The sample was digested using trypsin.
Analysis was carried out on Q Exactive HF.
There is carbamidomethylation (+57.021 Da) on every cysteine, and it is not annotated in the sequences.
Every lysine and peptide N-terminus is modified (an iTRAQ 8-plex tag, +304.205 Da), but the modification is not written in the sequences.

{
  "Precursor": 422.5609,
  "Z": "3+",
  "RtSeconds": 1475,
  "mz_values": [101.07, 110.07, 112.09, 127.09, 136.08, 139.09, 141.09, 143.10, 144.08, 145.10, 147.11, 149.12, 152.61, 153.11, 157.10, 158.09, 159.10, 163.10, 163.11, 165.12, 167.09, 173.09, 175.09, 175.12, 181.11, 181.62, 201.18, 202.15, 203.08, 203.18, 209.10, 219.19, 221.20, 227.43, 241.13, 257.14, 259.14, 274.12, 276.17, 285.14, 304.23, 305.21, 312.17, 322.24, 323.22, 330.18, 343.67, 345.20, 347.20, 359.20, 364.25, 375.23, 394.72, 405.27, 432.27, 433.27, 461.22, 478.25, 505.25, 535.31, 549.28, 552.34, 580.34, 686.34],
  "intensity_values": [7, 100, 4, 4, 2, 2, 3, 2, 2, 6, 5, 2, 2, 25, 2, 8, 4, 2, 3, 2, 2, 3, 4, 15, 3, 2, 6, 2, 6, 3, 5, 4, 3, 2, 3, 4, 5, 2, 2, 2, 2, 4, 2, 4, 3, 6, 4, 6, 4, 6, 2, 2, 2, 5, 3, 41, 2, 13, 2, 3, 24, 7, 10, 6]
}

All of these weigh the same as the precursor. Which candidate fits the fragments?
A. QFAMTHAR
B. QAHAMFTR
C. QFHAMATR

C. How many b and y ions match? 5 for A, 3 for B and 11 for C.

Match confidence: near certain, 99%
Fragment annotation: 175.12 = y1 +R, 276.17 = y2 +T, 347.20 = y3 +A, 478.25 = y4 +M, 549.28 = y5 +A, 686.34 = y6 +H, 343.67 = y6++, 433.27 = b1 +Q, 580.34 = b2 +F, 359.20 = b3++ +H, 394.72 = b4++ +A, 158.09 = y1-NH3, 259.14 = y2-NH3, 330.18 = y3-NH3, 461.22 = y4-NH3, 405.27 = a1, 552.34 = a2, 173.09 = internal-AT, 175.09 = internal-AM-CO, 181.11 = internal-HA-CO, 203.08 = internal-AM, 209.10 = internal-HA, 257.14 = internal-FH-CO, 274.12 = internal-AMA, 285.14 = internal-FH, 101.07 = Imm-Q, 110.07 = Imm-H, 112.09 = Imm-R-NH3